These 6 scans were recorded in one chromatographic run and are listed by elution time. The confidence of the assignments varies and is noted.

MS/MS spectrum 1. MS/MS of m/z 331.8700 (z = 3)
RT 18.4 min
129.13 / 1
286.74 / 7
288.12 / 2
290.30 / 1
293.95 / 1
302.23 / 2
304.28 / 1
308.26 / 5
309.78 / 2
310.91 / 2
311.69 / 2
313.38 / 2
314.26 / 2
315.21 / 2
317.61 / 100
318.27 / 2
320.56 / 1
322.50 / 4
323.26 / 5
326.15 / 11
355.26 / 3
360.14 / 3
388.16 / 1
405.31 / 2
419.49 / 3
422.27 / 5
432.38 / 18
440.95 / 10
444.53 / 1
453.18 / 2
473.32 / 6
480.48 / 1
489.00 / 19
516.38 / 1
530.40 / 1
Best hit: [Carbamyl]-IKHVLRNA, moderate, 75% / IK[Carbamyl]HVLRNA, very low, 15%
The peaks do not settle the modification site.
Ion assignments (first sequence): 360.14 is y_3; 473.32 is y_4; 286.74 is y_5++; 355.26 is y_6++; 419.49 is y_7++; 422.27 is b_3; 317.61 is b_5++; 405.31 is b_3-NH3; 326.15 is prec-H2O+++

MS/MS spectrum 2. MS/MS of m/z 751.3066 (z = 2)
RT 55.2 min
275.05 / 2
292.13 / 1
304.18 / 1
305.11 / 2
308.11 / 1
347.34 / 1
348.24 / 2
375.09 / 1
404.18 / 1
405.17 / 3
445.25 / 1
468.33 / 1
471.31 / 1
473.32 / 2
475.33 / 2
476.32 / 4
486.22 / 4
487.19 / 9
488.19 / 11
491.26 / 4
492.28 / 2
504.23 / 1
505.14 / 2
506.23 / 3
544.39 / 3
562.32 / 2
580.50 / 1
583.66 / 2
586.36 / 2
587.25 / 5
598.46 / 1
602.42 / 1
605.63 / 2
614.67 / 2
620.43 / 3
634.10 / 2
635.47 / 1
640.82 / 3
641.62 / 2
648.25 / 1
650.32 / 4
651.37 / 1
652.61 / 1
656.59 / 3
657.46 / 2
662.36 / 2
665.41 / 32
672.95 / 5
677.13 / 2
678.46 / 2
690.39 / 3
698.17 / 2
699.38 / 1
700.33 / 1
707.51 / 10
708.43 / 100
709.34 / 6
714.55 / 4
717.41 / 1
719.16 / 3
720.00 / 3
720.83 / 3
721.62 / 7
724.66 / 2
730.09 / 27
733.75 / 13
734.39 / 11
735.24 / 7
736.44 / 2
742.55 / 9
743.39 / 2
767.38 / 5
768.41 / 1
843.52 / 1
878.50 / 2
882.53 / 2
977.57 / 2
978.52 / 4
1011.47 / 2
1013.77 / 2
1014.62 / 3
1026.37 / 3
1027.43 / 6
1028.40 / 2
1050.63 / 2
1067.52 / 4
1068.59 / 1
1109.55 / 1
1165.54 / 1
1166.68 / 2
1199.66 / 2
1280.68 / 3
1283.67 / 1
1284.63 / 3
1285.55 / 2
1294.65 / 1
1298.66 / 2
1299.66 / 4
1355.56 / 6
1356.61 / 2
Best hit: [Carbamyl]-C[Carbamidomethyl]AC[Carbamidomethyl]GNEFETGSVK, low, 40%
Ion assignments: 491.26 is y_5; 620.43 is y_6; 767.38 is y_7; 1067.52 is y_10; 735.24 is b_6; 1011.47 is b_8; 1355.56 is b_12; 473.32 is y_5-H2O; 878.50 is y_8-H2O; 742.55 is prec-H2O++; 768.41 is y_7 M+1; 1068.59 is y_10 M+1; 1356.61 is b_12 M+1

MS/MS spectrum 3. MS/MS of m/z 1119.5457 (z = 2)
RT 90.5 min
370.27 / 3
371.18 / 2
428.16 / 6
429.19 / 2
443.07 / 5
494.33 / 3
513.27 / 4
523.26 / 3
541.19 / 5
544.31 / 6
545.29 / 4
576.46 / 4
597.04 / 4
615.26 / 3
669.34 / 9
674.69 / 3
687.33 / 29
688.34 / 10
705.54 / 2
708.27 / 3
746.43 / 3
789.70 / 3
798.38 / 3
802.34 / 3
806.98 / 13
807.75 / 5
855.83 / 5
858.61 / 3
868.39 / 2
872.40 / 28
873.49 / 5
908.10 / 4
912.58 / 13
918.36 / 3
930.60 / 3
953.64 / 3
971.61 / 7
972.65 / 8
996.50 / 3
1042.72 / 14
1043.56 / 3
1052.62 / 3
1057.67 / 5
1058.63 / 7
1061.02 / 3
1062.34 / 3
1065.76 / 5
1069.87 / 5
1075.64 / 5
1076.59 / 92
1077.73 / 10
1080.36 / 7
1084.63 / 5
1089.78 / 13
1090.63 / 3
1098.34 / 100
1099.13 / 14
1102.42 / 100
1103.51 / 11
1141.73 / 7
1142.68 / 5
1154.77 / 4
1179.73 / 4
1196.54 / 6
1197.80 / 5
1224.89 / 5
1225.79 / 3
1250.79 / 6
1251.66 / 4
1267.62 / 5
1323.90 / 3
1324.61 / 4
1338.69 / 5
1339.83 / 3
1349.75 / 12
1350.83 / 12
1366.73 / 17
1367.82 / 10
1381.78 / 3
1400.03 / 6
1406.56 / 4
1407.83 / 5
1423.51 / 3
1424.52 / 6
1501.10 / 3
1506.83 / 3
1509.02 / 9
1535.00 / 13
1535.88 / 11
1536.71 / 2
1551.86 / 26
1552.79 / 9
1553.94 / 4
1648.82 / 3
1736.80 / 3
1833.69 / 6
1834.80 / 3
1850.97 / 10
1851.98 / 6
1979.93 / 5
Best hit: [Carbamyl]-GYC[Carbamidomethyl]SDITRTVAVGQPSDQLK, high, 85%
Ion assignments: 687.33 is y_6; 872.40 is y_8; 971.61 is y_9; 1042.72 is y_10; 1141.73 is y_11; 806.98 is y_15++; 908.10 is y_17++; 996.50 is b_8; 1196.54 is b_10; 1267.62 is b_11; 1366.73 is b_12; 1551.86 is b_14; 1648.82 is b_15; 1850.97 is b_17; 370.27 is y_3-H2O; 669.34 is y_6-H2O; 953.64 is y_9-H2O; 1224.89 is y_12-H2O; 1381.78 is y_13-NH3; 1179.73 is b_10-NH3; 1250.79 is b_11-NH3; 1349.75 is b_12-NH3; 688.34 is y_6 M+1; 873.49 is y_8 M+1; 1043.56 is y_10 M+1; 1142.68 is y_11 M+1; 1251.66 is b_11-NH3 M+1; 1350.83 is b_12-NH3 M+1; 1367.82 is b_12 M+1; 1552.79 is b_14 M+1; 1851.98 is b_17 M+1

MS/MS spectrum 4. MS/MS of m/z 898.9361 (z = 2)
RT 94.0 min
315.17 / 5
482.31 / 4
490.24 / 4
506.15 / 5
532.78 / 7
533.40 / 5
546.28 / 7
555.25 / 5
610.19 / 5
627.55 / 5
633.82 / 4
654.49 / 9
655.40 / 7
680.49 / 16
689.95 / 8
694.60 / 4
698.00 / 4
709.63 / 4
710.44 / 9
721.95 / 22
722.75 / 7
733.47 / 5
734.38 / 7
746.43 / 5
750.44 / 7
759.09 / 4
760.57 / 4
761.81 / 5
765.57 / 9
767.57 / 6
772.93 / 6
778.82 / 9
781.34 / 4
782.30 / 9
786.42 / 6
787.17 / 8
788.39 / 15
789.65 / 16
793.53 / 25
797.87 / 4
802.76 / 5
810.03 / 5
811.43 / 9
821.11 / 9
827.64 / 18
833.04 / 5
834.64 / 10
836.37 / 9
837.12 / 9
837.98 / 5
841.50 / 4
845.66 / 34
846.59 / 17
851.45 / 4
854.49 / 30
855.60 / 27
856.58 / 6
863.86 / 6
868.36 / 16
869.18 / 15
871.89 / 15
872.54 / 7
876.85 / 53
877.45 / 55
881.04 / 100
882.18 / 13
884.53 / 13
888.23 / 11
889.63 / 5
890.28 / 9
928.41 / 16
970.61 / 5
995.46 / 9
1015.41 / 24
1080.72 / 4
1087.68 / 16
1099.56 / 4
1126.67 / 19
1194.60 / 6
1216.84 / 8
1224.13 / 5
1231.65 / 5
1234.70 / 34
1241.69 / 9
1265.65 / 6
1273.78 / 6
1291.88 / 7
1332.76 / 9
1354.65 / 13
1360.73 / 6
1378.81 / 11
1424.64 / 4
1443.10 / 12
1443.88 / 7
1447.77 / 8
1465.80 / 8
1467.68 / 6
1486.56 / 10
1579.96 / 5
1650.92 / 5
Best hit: ETVIGK[Carbamyl]MREFGSSNQA, high, 90%
Ion assignments: 506.15 is y_5; 710.44 is y_7; 995.46 is y_9; 1126.67 is y_10; 1354.65 is y_12; 1467.68 is y_13; 734.38 is y_13++; 834.64 is y_15++; 1087.68 is b_9; 1234.70 is b_10; 1291.88 is b_11; 1378.81 is b_12; 689.95 is b_12++; 1465.80 is b_13; 1579.96 is b_14; 854.49 is b_15++; 315.17 is y_3-NH3; 546.28 is y_6-NH3; 1650.92 is y_15-NH3; 482.31 is b_5-H2O; 654.49 is b_6-NH3; 1273.78 is b_11-H2O; 1360.73 is b_12-H2O; 1447.77 is b_13-H2O; 845.66 is b_15-H2O++; 890.28 is prec-H2O++

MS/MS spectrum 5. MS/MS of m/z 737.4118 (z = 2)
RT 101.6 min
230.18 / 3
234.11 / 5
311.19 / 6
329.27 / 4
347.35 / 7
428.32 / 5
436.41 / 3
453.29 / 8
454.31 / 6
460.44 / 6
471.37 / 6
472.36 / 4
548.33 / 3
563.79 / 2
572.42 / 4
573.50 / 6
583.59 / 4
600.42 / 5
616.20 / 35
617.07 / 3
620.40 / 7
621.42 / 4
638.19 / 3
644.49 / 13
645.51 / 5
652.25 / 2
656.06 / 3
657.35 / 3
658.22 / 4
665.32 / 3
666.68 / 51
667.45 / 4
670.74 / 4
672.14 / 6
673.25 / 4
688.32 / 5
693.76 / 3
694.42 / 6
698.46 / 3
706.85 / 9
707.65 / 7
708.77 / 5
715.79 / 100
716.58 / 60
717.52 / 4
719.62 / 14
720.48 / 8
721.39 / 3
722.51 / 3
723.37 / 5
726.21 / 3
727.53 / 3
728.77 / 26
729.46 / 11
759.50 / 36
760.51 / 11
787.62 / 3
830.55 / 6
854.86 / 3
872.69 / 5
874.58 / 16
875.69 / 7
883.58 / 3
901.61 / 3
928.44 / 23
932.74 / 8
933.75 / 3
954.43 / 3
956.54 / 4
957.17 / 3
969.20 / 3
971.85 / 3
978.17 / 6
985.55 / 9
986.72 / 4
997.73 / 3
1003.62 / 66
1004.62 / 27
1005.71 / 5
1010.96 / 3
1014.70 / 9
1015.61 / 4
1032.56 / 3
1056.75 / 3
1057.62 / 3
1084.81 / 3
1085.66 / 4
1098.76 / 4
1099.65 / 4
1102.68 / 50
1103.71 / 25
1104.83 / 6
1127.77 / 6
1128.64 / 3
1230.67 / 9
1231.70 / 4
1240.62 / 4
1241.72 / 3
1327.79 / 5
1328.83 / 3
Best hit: [Carbamyl]-VTKVEDDALILSK, high, 85%
Ion assignments: 347.35 is y_3; 460.44 is y_4; 573.50 is y_5; 644.49 is y_6; 759.50 is y_7; 874.58 is y_8; 1003.62 is y_9; 1102.68 is y_10; 1230.67 is y_11; 616.20 is y_11++; 666.68 is y_12++; 471.37 is b_4; 600.42 is b_5; 830.55 is b_7; 901.61 is b_8; 1014.70 is b_9; 1127.77 is b_10; 1327.79 is b_12; 329.27 is y_3-H2O; 985.55 is y_9-H2O; 1085.66 is y_10-NH3; 453.29 is b_4-H2O; 698.46 is b_6-NH3; 883.58 is b_8-H2O; 572.42 is a_5; 728.77 is prec-H2O++; 645.51 is y_6 M+1; 760.51 is y_7 M+1; 875.69 is y_8 M+1; 986.72 is y_9-H2O M+1; 1004.62 is y_9 M+1; 1015.61 is b_9 M+1; 1103.71 is y_10 M+1; 1128.64 is b_10 M+1; 1231.70 is y_11 M+1; 1328.83 is b_12 M+1

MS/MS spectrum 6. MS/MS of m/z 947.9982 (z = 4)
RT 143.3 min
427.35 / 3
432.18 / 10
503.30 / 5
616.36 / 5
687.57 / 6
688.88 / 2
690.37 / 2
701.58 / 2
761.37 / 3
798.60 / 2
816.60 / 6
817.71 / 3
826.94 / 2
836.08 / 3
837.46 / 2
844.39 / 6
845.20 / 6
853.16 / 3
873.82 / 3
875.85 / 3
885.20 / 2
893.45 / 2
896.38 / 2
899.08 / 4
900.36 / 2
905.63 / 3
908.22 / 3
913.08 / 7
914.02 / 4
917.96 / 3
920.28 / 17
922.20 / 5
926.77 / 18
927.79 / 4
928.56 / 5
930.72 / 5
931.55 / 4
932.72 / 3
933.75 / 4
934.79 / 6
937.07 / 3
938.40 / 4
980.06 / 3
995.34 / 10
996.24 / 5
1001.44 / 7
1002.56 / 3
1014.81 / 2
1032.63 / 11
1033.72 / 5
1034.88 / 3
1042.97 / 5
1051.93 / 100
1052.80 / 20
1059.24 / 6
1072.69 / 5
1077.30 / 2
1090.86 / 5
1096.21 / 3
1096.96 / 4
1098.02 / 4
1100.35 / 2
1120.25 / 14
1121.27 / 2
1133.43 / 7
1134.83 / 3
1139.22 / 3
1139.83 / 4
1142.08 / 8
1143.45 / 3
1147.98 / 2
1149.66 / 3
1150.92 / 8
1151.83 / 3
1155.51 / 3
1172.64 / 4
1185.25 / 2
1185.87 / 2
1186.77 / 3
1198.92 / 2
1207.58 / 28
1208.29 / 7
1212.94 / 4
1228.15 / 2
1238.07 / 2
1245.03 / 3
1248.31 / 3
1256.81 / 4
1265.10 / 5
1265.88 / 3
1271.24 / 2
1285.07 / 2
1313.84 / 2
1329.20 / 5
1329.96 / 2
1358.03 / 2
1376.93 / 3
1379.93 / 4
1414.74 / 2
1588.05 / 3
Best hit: not identified

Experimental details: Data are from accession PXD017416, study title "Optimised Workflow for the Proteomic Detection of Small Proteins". Derived from Bacillus subtilis subsp. subtilis str. 168. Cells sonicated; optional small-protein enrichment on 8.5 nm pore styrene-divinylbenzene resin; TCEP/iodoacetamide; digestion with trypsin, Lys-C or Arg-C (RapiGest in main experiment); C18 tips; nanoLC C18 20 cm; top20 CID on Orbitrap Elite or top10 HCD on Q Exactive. Experimental condition: strain: 168 trp+; material: cells; extract: Lys-C digest; method: LTQ Orbitrap Elite, CID. Peptides were produced with trypsin as the protease. How were the ions fragmented? By CID. MS2 resolution: low (0.5 m/z tolerance).